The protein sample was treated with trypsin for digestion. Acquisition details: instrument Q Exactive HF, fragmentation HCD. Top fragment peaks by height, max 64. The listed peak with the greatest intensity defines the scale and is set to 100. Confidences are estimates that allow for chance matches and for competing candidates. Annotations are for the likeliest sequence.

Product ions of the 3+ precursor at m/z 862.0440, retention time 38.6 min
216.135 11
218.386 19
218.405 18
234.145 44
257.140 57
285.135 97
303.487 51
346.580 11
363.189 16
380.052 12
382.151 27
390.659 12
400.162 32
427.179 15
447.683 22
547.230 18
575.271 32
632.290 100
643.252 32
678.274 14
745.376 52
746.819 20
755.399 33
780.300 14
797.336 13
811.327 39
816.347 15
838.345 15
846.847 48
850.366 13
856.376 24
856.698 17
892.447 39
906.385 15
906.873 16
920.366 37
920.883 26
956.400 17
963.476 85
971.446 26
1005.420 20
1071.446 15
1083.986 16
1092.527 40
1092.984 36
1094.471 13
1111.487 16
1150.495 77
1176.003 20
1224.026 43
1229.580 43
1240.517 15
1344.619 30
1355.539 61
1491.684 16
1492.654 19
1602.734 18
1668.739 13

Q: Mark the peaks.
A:
y2 +SK: 234.145
y3 +E: 363.189
y5 +PD: 575.271
y6 +G: 632.290
y7 +L: 745.376
y8 +F: 892.447
y9 +A: 963.476
y10 +E: 1092.527
y11 +H: 1229.580
y12 +D: 1344.619
y13 +F: 1491.684
y17 2+: 971.446
y20 2+ +GGE: 1092.984
y21 2+ +D: 1150.495
y22 2+ +F: 1224.026
b2 +HF: 285.135
b3 +D: 400.162
b6 +GGE: 643.252
b7 +H: 780.300
b7 2+: 390.659
b8 2+ +N: 447.683
b10 2+ +AQ: 547.230
b11 +F: 1240.517
b12 +D: 1355.539
b12 2+: 678.274
b14 2+ +HE: 811.327
b15 2+ +A: 846.847
b16 2+ +F: 920.366
b18 2+ +LG: 1005.420
b20 2+ +PD: 1111.487
b21 2+ +E: 1176.003
y2-H2O: 216.135
y14-NH3: 1602.734
y20-H2O 2+: 1083.986
b3-H2O: 382.151
b15-NH3 2+: 838.345
a2: 257.140
precursor-NH3 3+: 856.376

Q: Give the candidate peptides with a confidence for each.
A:
1) HFDGGEHNAQFDHEAFLGPDESK, 99%

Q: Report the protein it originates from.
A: Reticulocalbin-3 (scf, Q9W0H8), residues 45 to 67.

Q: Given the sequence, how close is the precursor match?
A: The deviation from the calculated m/z of 862.0423 is +2.0 ppm.

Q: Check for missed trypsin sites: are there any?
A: Zero missed sites.